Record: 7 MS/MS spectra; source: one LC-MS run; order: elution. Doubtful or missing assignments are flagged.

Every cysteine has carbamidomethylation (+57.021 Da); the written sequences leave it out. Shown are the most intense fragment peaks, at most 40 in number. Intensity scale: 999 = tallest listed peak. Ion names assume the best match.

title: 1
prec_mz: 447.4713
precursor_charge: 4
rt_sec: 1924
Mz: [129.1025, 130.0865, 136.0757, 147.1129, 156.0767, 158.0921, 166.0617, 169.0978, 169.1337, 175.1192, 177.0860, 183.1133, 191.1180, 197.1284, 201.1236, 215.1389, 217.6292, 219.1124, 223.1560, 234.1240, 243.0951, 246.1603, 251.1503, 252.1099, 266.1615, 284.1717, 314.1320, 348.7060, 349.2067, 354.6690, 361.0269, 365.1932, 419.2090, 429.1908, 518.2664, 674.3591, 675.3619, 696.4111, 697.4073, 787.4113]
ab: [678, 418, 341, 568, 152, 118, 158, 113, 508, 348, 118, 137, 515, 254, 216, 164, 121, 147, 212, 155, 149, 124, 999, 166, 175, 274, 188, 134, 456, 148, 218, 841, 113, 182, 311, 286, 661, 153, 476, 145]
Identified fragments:
y1	147.11
y2	284.17
y6	787.41
b2	251.15
b3	365.19
y1-H2O	129.10
y1-NH3	130.09
y2-H2O	266.16
a2	223.16
Likeliest peptide: LHNPGSEQHFENIHK [very likely]
Chemical formula: C78H115N25O24
Mass error: +0.8 ppm
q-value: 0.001
Order not fixed by the main ion series: L1-H2, P4-H9, F10-I13

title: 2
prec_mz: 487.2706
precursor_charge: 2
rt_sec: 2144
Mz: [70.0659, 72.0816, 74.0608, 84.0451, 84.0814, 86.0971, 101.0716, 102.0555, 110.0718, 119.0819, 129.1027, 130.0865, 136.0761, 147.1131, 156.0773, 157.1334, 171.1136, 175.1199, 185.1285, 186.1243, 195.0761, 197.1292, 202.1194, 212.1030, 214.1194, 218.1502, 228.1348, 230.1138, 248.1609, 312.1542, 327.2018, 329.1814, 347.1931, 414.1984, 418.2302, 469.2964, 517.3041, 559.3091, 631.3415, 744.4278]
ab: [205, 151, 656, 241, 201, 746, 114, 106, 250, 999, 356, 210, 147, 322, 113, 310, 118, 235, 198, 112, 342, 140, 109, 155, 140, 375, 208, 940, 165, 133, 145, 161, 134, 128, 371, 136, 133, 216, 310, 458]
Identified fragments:
y1	147.11
y2	218.15
y3	347.19
y4	418.23
y5	517.30
y6	631.34
y7	744.43
b2	230.11
y1-H2O	129.10
y1-NH3	130.09
y3-H2O	329.18
b2-H2O	212.10
a1	74.06
a2	202.12
int VA	171.11
int NV-CO	186.12
int NV	214.12
int IN	228.13
int INV	327.20
int NVAE	414.20
immonium V	72.08
immonium E-H2O	84.05
immonium K-NH3	84.08
immonium L/I	86.10
immonium Q	101.07
immonium E	102.06
Likeliest peptide: TQINVAEAK [near certain]
Chemical formula: C41H72N12O15
Mass error: +2.7 ppm
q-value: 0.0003
Order not fixed by the main ion series: T1-Q2

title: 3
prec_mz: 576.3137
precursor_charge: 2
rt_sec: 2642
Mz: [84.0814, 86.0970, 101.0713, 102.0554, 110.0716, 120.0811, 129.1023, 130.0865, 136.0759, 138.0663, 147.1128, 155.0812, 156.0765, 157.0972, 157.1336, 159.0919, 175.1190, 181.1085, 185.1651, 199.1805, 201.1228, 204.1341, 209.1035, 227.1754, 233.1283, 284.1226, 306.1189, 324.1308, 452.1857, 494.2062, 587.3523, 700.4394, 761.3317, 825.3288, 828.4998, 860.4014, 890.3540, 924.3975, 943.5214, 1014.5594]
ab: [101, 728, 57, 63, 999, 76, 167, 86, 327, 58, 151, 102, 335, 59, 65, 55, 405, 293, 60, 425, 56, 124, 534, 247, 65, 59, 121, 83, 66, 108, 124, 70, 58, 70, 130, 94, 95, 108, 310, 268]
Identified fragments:
y1	175.12
y5	587.35
y6	700.44
y7	828.50
y8	943.52
y9	1014.56
b2	209.10
b3	324.13
b4	452.19
b3-H2O	306.12
a2	181.11
immonium L/I	86.10
immonium Q	101.07
immonium H	110.07
Likeliest peptide: HADQIVVVDR [near certain]
Chemical formula: C49H82N16O16
Mass error: +2.9 ppm
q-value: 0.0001
Order not fixed by the main ion series: V6-D9

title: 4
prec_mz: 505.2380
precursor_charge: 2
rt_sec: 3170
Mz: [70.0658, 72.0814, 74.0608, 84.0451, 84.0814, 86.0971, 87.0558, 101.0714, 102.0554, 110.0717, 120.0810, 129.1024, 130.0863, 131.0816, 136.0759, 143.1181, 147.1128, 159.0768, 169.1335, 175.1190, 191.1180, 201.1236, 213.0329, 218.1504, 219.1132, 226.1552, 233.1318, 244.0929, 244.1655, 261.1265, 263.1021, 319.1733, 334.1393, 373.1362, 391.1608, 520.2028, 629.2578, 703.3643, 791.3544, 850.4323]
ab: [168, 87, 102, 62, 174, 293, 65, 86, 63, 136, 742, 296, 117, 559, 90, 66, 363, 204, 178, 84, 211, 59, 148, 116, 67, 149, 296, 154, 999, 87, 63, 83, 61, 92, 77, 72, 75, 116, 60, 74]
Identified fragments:
y1	147.11
y2	244.17
b2	261.13
y1-H2O	129.10
y1-NH3	130.09
y2-H2O	226.16
a2	233.13
int DQ	244.09
int FD	263.10
int DQF	391.16
immonium P	70.07
immonium Q-NH3	84.05
immonium K-NH3	84.08
immonium L/I	86.10
immonium Q	101.07
immonium F	120.08
Likeliest peptide: M[Oxidation]LDQFDPK [very likely]
Chemical formula: C44H68N10O15S
Mass error: +2.8 ppm
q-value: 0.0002
Order not fixed by the main ion series: M1-L2, D3-D6

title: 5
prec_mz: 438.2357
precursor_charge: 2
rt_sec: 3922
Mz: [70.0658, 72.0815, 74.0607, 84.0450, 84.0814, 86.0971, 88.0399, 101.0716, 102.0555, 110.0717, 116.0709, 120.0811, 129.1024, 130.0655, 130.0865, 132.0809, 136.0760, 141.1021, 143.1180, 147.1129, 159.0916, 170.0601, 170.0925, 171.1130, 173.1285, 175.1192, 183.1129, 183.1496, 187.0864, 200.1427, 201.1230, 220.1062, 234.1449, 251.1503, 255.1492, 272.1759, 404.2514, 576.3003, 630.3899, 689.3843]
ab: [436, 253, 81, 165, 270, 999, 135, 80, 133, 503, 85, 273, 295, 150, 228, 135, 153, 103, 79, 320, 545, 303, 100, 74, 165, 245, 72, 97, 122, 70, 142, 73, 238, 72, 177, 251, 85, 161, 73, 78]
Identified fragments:
y1	147.11
y2	234.14
y4	404.25
y6	576.30
y7	689.38
y1-H2O	129.10
y1-NH3	130.09
a2	272.18
immonium K-NH3	84.08
immonium L/I	86.10
immonium D	88.04
immonium W	159.09
Likeliest peptide: WIGDGISK [near certain]
Chemical formula: C40H62N10O12
Mass error: +2.3 ppm
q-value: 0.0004
Order not fixed by the main ion series: G3-D4, G5-I6

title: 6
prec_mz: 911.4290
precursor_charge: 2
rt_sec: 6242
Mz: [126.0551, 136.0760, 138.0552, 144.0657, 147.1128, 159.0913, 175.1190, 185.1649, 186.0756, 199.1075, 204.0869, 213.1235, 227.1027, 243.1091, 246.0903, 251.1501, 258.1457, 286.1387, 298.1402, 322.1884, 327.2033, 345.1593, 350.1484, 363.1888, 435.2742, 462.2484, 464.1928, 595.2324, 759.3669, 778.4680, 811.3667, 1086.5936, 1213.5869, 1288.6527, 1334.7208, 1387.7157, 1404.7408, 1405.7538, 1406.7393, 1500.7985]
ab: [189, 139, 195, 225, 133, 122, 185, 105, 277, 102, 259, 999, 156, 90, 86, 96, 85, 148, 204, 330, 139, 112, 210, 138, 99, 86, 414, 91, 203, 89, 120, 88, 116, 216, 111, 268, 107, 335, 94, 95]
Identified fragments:
y1	147.11
y6	759.37
y14^2+	811.37
y2-H2O	258.15
immonium W	159.09
Likeliest peptide: SLPEAAM[Oxidation]TM[Oxidation]VPEAWEK [toss-up]

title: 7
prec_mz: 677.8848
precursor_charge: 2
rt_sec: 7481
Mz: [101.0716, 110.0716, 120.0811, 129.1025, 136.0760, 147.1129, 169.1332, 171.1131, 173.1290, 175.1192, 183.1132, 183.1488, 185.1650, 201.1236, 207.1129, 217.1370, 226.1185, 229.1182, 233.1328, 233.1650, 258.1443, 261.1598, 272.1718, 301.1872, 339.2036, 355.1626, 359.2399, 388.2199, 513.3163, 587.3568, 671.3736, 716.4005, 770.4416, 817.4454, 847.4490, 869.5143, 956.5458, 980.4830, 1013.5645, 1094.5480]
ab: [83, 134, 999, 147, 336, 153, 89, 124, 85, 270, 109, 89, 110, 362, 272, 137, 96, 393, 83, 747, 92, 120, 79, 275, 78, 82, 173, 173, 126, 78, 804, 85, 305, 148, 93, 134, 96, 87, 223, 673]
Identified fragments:
y1	147.11
y3	301.19
y4	388.22
y7	671.37
y8	770.44
y9	869.51
y10	956.55
y11	1013.56
b2	229.12
y1-H2O	129.10
a2	201.12
int LGS	258.14
Likeliest peptide: LDLGSVVPSVSGPK [near certain]
Chemical formula: C60H103N15O20
Mass error: +3.4 ppm
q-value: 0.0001
Order not fixed by the main ion series: L1-D2, P8-V10, G12-P13

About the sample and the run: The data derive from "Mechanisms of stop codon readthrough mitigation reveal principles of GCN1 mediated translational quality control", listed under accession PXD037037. Organisms in this study: Caenorhabditis elegans and Homo sapiens. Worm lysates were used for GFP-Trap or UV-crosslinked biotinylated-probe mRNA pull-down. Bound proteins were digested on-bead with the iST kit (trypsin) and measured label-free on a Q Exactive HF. Proteins were digested with trypsin. Instrument: Q Exactive HF; fragmentation: HCD.